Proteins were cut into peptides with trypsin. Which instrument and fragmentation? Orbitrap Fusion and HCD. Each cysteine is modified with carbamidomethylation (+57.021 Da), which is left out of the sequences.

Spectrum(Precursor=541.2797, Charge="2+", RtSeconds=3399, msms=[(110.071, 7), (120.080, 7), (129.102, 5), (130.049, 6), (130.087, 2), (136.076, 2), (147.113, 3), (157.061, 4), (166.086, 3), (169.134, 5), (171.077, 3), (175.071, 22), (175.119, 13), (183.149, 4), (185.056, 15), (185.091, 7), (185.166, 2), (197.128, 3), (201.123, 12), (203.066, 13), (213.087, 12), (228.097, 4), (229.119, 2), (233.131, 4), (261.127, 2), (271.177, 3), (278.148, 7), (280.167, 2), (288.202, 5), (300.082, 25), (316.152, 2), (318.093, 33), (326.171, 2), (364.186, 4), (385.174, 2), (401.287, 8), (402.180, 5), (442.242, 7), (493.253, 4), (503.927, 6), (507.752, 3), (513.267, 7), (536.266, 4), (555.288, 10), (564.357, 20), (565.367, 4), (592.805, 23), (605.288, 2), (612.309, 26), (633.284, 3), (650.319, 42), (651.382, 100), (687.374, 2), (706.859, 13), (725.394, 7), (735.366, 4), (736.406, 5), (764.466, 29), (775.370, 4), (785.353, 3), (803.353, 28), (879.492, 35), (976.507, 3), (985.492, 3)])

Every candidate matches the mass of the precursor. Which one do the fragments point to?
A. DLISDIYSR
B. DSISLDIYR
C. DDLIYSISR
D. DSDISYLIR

D, namely DSDISYLIR. b and y ions matched to peaks: 2 for A, 4 for B, 1 for C and 8 for D.

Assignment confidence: 0.99
Peak identities: [(136.076, "imm. Y"), (175.071, "a2"), (175.119, "y1"), (185.056, "b2-H2O"), (201.123, "int. IS"), (203.066, "b2"), (229.119, "int. DI"), (271.177, "y2-NH3"), (288.202, "y2"), (300.082, "b3-H2O"), (316.152, "int. SDI"), (318.093, "b3"), (364.186, "int. ISY"), (401.287, "y3"), (651.382, "y5"), (764.466, "y6"), (879.492, "y7")]